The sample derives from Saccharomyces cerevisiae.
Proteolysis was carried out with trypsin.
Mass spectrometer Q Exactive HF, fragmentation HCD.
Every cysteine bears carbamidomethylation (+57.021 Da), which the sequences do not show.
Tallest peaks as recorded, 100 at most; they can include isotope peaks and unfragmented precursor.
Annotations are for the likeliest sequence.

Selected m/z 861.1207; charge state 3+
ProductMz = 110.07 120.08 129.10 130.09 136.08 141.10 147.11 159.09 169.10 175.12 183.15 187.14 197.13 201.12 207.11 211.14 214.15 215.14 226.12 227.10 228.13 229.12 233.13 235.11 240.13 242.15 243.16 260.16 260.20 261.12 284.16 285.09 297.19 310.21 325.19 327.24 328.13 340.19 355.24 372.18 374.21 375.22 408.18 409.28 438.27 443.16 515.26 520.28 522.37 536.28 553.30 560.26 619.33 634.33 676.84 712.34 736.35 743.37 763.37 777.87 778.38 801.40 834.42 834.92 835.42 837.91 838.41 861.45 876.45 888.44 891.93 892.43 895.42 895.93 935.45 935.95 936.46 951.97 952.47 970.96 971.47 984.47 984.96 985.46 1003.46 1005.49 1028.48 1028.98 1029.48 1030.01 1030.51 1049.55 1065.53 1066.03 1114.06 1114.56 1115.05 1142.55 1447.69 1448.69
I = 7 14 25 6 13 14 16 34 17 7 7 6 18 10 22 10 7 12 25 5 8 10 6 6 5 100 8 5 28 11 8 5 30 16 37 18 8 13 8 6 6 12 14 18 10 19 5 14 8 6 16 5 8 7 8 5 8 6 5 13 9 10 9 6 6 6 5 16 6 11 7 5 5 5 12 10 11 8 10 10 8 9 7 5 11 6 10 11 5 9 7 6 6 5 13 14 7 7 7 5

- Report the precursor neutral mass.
  2580.340 Da [(m/z − 1.00728) × 3].

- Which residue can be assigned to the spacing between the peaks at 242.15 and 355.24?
  Spacing 113.09 -> leucine or isoleucine (L/I), residue mass 113.08.

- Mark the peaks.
  110.07 is imm(H); 120.08 is imm(F); 129.10 is y_1-H2O; 130.09 is y_1-NH3; 147.11 is y_1; 214.15 is a_3; 226.12 is internal-PAG; 228.13 is internal-AGV; 242.15 is b_3; 260.20 is y_2; 325.19 is internal-PAGV; 327.24 is a_4; 355.24 is b_4; 372.18 is internal-ELE; 375.22 is y_3; 438.27 is internal-PAGVI; 553.30 is internal-PAGVID; 634.33 is y_5; 763.37 is y_6; 837.91 is y_14^2; 838.41 is y_14^2+i; 876.45 is y_7; 895.42 is y_15^2; 895.93 is y_15^2+i; 951.97 is y_16^2; 952.47 is y_16^2+i; 1005.49 is y_8; 1030.01 is y_18^2; 1030.51 is y_18^2+i; 1065.53 is y_19^2; 1066.03 is y_19^2+i; 1114.06 is y_20^2; 1114.56 is y_20^2+i; 1115.05 is y_20^2+2i; 1142.55 is y_9; 1447.69 is y_12; 1448.69 is y_12+i

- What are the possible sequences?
  * AGLLPAGVIDVQGTFHELECVDIK (fairly high, 90%)